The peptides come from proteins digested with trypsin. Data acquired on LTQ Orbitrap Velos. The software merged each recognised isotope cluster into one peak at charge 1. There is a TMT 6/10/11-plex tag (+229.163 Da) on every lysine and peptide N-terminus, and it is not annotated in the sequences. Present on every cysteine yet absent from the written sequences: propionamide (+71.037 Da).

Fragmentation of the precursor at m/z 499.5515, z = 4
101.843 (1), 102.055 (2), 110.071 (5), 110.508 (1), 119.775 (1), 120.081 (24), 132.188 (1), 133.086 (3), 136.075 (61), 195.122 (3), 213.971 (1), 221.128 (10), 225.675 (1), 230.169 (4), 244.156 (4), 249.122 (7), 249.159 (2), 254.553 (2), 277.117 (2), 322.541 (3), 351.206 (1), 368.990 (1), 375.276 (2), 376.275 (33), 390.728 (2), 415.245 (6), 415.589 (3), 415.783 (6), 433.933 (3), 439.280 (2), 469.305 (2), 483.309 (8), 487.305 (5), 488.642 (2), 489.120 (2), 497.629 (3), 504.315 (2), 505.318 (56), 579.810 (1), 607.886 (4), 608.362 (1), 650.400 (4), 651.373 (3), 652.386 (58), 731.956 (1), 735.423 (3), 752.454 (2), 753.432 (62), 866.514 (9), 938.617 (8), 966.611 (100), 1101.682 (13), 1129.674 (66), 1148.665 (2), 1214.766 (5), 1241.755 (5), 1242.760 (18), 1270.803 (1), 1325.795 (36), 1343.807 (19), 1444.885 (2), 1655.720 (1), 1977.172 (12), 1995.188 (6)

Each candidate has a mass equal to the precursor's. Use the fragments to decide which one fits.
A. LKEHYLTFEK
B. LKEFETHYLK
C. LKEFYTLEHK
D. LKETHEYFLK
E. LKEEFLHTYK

Pick A, LKEHYLTFEK.

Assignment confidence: confident, 99%
Peak annotations:
ion	m/z
imm E	102.06
imm H	110.07
imm F	120.08
imm Y	136.08
TF-CO internal	221.13
whole tag	230.17
y2-H2O 2+	244.16
TF internal	249.12
FE internal	277.12
y1	376.28
y2-H2O	487.31
b8 3+	497.63
y2	505.32
y3	652.39
y4-H2O	735.42
y4	753.43
y5	866.51
a4	938.62
b4	966.61
a5	1101.68
b5	1129.67
a6	1214.77
b6	1242.76
b7-H2O	1325.80
b7	1343.81
prec	1995.19